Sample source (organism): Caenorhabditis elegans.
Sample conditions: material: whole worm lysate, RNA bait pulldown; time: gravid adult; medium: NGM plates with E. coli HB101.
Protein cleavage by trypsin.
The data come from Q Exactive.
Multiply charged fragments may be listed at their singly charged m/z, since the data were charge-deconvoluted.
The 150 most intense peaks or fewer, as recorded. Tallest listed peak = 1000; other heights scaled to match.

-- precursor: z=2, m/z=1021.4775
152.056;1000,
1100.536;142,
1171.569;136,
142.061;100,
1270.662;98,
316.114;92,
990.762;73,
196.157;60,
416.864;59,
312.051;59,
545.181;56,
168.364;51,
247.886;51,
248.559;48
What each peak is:
mz,ion
1100.536,y11
1171.569,y12 +A
1270.662,y13 +V
316.114,b3 +[+42.0106]-SDA
545.181,b6 +GGD
Candidate sequences:
1. [+42.0106]-SDAGGDVQVAPAAVAQGPM[+15.9949]DK - 90%
Protein match: Small ribosomal subunit protein eS12 (rps-12, P49196)
Species: Caenorhabditis elegans
Measured neutral mass: 2040.940 Da
Residues whose order the peaks leave open: S1-A3, G4-D6, V7-Q8, P11-K21